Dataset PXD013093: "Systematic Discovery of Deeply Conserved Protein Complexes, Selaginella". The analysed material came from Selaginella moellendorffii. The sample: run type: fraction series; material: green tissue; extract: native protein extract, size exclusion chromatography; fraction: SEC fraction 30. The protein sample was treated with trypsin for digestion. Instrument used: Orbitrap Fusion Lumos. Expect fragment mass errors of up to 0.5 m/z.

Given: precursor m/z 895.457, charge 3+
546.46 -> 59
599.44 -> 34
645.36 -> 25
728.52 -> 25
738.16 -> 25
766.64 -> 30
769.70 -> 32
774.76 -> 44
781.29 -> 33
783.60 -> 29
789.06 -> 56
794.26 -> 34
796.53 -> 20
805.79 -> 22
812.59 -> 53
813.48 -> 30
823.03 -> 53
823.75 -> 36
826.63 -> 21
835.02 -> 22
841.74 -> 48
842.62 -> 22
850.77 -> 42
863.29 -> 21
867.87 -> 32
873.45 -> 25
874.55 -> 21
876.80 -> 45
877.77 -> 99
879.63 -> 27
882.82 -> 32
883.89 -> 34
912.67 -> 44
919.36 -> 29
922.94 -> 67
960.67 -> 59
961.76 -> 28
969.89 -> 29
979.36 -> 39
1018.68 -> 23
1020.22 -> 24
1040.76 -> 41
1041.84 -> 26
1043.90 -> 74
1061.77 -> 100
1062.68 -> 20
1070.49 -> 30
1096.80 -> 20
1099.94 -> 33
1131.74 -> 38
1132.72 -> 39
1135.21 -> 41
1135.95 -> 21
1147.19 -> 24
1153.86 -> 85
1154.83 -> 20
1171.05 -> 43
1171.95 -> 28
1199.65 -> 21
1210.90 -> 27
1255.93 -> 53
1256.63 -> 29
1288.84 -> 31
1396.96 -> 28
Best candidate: SAQQAIEIAGALGWNLTADEVEELR, 99%
Molecular formula: C116H186N32O41 | Calculated mass: 2683.3453 Da | Observed mass: 2683.349 Da
Annotated peaks: 546.46 (y4); 960.67 (y8); 1061.77 (y9); 1288.84 (y11); 738.16 (y12++); 766.64 (y13++); 823.03 (y14++); 922.94 (y17++); 979.36 (y18++); 1043.90 (y19++); 1135.95 (y21++); 599.44 (b6); 728.52 (b7); 841.74 (b8); 912.67 (b9); 1040.76 (b11); 1153.86 (b12); 1210.90 (b13); 1396.96 (b14); 812.59 (b16++); 863.29 (b17++); 1070.49 (b21++); 1255.93 (b24++); 842.62 (b8 isotope); 961.76 (y8 isotope); 1041.84 (b11 isotope); 1062.68 (y9 isotope); 1154.83 (b12 isotope)